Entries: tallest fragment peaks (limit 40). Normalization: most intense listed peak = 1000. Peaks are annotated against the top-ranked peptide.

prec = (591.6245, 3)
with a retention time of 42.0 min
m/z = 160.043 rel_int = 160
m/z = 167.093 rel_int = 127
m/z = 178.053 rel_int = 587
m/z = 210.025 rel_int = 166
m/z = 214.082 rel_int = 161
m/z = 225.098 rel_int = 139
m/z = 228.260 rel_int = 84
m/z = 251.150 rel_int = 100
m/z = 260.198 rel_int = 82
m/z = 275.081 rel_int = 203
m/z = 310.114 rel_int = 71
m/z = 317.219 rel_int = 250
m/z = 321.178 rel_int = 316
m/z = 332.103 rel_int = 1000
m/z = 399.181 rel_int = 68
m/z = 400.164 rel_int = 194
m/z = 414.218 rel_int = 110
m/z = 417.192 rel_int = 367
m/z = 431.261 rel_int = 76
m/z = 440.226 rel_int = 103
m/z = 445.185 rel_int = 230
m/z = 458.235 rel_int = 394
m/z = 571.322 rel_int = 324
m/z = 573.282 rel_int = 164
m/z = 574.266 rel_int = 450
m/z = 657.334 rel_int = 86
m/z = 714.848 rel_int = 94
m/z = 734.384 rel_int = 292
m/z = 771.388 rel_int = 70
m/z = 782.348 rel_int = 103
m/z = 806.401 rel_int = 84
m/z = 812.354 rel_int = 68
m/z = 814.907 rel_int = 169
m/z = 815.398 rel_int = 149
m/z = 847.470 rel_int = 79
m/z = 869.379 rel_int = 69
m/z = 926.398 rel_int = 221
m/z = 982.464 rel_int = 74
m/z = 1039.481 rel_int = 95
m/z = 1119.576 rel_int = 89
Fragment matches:
321.178,y3
458.235,y4
571.322,y5
734.384,y6
847.470,y7
1119.576,y10
657.334,y11^2
714.848,y12^2
771.388,y13^2
814.907,y14^2
812.354,b8
926.398,b9
1039.481,b10
440.226,y4-18
214.082,b3-18
Assignment: GSSLDH[Carbamidomethyl]SANLYLHSSK
Confidence: 90%
Competing matches: n/a
PTMs: carbamidomethylation on H6
Chemical formula: C75H117N23O27
Precursor mass error: +1.5 ppm
Explained intensity: 33%
Bonds covered: 11 of 15
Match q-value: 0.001
Measured neutral mass: 1771.852 Da
Stretches of unproven order: G1-S2, S7-A8, S14-K16

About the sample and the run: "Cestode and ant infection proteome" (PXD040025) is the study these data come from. Sample source (organism): Temnothorax nylanderi. For digestion, trypsin was used. Spectra from Q Exactive HF, fragmentation method HCD.